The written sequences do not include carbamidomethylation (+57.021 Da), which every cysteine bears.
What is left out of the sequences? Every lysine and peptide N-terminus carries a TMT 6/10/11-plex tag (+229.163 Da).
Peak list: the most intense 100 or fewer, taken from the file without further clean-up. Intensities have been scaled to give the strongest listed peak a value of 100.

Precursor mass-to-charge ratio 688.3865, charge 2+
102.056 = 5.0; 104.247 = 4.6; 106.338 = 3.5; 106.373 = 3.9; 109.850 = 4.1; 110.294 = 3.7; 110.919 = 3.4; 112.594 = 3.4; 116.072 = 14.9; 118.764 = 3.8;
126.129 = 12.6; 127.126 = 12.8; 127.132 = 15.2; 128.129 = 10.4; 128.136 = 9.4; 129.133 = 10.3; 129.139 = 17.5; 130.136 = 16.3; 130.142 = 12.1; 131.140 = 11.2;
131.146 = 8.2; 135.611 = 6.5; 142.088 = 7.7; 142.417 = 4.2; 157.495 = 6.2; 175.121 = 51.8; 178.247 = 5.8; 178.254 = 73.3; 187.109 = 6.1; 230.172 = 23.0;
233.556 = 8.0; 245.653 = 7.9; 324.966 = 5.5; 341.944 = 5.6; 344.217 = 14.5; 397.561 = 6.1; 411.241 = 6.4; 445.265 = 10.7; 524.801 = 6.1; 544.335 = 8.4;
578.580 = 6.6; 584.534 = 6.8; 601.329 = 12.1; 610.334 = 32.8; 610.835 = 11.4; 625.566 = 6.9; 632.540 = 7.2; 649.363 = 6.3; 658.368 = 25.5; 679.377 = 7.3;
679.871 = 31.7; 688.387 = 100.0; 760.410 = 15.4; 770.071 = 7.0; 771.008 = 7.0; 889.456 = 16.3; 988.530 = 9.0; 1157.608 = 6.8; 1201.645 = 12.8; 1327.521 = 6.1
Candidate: NTVSEEVGRR
Conf.: 99%
Bond coverage: 7 of 9
Protein: Serine--tRNA ligase (serS, B8FXX3)
Location: 52-61
Organism: Desulfitobacterium hafniense
Precursor neutral mass: 1374.758 Da
Residues the ladder does not order: S4-E5, G8-R9
Annotation: [(175.12, "y1"), (344.22, "b1"), (445.27, "b2"), (544.34, "b3"), (760.41, "b5"), (889.46, "b6"), (988.53, "b7"), (1201.65, "b9"), (601.33, "b9++"), (679.38, "precursor-H2O++"), (679.87, "precursor-NH3++"), (688.39, "precursor++"), (102.06, "E immonium"), (230.17, "tag ion"), (126.13, "reporter ion"), (127.13, "reporter ion"), (127.13, "reporter ion"), (128.13, "reporter ion"), (128.14, "reporter ion"), (129.13, "reporter ion"), (129.14, "reporter ion"), (130.14, "reporter ion"), (130.14, "reporter ion"), (131.14, "reporter ion"), (131.15, "reporter ion")]

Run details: In terms of species, the sample is from Desulfitobacterium hafniense DCB-2. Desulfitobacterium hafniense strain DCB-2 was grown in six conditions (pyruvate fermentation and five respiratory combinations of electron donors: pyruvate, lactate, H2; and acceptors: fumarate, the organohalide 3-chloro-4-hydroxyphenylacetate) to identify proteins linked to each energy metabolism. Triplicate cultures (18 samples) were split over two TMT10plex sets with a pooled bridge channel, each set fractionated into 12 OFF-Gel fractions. Conditions of this sample: strain: DCB-2; material: cells; extract: OFF-Gel peptide fraction; fraction: 08. Protease for the digest: trypsin. The peptide ions were fragmented by HCD; the mass spectrometer was Orbitrap Fusion Lumos.